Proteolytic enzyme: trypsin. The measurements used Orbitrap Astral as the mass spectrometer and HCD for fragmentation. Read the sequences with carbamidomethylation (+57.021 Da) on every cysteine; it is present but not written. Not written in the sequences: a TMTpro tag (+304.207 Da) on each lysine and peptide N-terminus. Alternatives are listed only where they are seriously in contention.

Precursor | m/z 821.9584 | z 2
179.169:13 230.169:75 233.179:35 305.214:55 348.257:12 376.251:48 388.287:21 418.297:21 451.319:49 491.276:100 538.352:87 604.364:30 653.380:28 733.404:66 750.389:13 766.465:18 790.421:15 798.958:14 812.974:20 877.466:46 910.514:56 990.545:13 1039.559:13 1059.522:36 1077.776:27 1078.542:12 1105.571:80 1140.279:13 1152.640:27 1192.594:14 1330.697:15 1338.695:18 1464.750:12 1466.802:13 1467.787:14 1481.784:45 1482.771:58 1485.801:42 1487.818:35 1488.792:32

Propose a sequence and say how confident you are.
ADLEGSLDSK
Probability correct: 0.99
Alternatives: none in contention

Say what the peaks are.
[(451.319, "y1"), (538.352, "y2"), (653.380, "y3"), (766.465, "y4"), (910.514, "y6"), (1039.559, "y7"), (1152.640, "y8"), (376.251, "b1"), (491.276, "b2"), (604.364, "b3"), (733.404, "b4"), (790.421, "b5"), (877.466, "b6"), (990.545, "b7"), (1105.571, "b8"), (1192.594, "b9"), (348.257, "a1"), (305.214, "intact tag")]

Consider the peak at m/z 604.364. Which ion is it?
m/z 604.364: b3, the first 3 residues (ADL), charge 1+.

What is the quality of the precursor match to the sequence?
m/z calculated: 821.9608. Resulting error: -2.9 ppm.